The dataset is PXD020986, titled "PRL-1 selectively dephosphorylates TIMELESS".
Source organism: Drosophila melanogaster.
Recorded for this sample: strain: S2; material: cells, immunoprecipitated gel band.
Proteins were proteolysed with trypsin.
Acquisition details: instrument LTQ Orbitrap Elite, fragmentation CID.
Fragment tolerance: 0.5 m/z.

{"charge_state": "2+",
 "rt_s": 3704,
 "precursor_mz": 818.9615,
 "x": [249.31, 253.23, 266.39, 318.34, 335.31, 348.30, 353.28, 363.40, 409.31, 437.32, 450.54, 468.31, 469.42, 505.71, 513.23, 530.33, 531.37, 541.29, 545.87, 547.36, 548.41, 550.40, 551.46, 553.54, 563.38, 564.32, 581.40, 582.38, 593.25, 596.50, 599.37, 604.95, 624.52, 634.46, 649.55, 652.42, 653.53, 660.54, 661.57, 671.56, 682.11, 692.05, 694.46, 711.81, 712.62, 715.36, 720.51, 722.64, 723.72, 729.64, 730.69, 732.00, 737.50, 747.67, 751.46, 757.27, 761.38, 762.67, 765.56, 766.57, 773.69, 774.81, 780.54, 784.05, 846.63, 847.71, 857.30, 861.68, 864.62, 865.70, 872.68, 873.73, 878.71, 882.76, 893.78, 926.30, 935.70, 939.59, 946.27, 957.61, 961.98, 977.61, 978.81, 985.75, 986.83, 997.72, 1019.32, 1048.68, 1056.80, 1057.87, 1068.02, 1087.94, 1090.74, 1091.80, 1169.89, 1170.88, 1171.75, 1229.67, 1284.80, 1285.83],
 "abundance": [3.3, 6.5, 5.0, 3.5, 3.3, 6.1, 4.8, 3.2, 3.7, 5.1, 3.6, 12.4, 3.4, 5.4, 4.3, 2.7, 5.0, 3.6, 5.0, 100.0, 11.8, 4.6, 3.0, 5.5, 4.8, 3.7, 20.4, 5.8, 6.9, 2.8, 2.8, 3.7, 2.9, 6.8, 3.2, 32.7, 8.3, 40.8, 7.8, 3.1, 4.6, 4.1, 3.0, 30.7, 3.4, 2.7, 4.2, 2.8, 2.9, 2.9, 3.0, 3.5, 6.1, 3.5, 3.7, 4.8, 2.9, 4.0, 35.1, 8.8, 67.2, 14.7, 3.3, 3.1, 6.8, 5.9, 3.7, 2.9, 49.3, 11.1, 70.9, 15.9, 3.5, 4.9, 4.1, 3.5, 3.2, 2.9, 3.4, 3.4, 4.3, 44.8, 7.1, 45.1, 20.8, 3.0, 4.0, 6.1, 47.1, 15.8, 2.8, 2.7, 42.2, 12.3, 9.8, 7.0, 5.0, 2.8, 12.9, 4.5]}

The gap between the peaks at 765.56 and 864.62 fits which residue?
For a gap of 99.06, the match is valine (V), with residue mass 99.07.

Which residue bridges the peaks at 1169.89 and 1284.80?
Taking the difference yields 114.91, in agreement with aspartate (D), residue mass 115.03.

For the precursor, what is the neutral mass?
The neutral mass is 1635.908 Da, from (m/z − 1.00728) × 2.

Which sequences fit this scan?
SQHDLAIVIIPQFR
Estimated probability: 99%
Could also be: none

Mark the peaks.
335.31 b3-H2O
353.28 b3
468.31 b4
469.42 b4 iso1
547.36 y4
548.41 y4 iso1
563.38 b5-H2O
581.40 b5
582.38 b5 iso1
624.52 a6
634.46 b6-H2O
652.42 b6
653.53 b6 iso1
660.54 y5
661.57 y5 iso1
711.81 y12^2
737.50 a7
765.56 b7
766.57 b7 iso1
773.69 y6
774.81 y6 iso1
846.63 b8-H2O
864.62 b8
865.70 b8 iso1
872.68 y7
873.73 y7 iso1
977.61 b9
978.81 b9 iso1
985.75 y8
986.83 y8 iso1
1056.80 y9
1057.87 y9 iso1
1090.74 b10
1091.80 b10 iso1
1169.89 y10
1170.88 y10 iso1
1284.80 y11
1285.83 y11 iso1

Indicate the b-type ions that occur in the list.
b3, b4, b5, b6, b7, b8, b9 and b10.

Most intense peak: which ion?
m/z 547.36: y4, the last 4 residues (PQFR), charge 1+.

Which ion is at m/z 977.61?
The ion at m/z 977.61 is b9, corresponding to the first 9 residues (SQHDLAIVI), charge 1+.